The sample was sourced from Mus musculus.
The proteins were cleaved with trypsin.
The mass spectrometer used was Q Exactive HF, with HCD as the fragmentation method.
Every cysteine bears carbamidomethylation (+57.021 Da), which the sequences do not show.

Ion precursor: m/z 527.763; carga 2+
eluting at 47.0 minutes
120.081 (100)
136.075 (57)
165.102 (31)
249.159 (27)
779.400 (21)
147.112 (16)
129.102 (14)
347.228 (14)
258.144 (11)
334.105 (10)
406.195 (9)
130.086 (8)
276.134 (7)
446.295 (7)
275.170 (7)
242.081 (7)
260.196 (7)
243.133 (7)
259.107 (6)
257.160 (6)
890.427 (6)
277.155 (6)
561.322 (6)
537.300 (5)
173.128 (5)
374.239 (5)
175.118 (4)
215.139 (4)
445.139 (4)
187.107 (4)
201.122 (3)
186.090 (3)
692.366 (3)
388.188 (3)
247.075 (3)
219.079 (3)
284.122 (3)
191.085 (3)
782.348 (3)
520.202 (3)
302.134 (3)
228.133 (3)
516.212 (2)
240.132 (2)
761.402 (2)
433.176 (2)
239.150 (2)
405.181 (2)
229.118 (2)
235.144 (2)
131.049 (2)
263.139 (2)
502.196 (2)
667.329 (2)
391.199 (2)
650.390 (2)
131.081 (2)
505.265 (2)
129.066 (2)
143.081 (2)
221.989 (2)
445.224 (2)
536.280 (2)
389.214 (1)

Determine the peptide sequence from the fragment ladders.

A precursor at m/z 527.763 with charge 2+ means a neutral mass of 1053.511 Da.

y series | from C-terminus | start H2O + H+ (19.018):
y1 147.112: +128.094 = K
y2 260.196: +113.084 = L/I
y3 347.228: +87.032 = S
y4 446.295: +99.067 = V
y5 561.322: +115.027 = D
y6 692.366: +131.044 = M
y7 779.400: +87.034 = S
From the final y ion to the full peptide (MH+): 275.12 = tentatively F + Q, or K + M(+15.99), order unknown

The steps fix <gap 275.12>SMDVSLK, where a mass stands for residues that they leave open. L stands for leucine or isoleucine, which have the same mass.

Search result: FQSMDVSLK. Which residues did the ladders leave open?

275.12 Da is FQ, whose residues add up to 275.127.
Calculated mass 1053.516 Da; observed 1053.511 Da.

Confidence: very strong, 99%
Fragment annotation: y1 at 147.112; y2 at 260.196; y3 at 347.228; y4 at 446.295; y5 at 561.322; y6 at 692.366; y7 at 779.400; b2 at 276.134; y1-H2O at 129.102; y1-NH3 at 130.086; y4-NH3++ at 215.139; y8-NH3 at 890.427; y8-H2O++ at 445.224; b2-NH3 at 259.107; int SL-CO at 173.128; int VS at 187.107; int SM-CO at 191.085; int SL at 201.122; int SM at 219.079; int MD at 247.075; int DVS-H2O at 284.122; int DVS at 302.134; int SMD at 334.105; int SMDV at 433.176; immonium F at 120.081